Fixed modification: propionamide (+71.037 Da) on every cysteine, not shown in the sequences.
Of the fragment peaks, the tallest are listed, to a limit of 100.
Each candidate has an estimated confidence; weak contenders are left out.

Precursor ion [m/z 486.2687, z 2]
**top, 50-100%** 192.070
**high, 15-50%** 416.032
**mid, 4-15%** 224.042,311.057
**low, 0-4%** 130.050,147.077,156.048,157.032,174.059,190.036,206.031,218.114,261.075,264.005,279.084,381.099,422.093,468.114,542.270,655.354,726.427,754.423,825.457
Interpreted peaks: b7 (655.354); y1 (147.077); b8 (754.423); y2 (218.114); b6 (542.270); a8 (726.427); b9 (825.457); y1-NH3 (130.050)
What it could be: {"RADAGAIVAQ": "good, 85%"}
Modified residues: none
Elemental formula: C40H70N14O14
Theoretical neutral mass: 970.5196 Da
Precursor mass error: +3.3 ppm
Matched intensity: 9%
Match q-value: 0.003
Peptide ends: one end was not made by the enzyme
Residues the ladder does not order: R1-A6

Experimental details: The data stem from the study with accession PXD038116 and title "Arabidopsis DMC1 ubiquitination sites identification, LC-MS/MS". Conditions of this sample: organism: Arabidopsis thaliana; material: recombinant DMC1 protein purified from Escherichia coli; treatment: in vitro ubiquitination assay. The proteins were cleaved with trypsin. Data acquired on Orbitrap Fusion Lumos.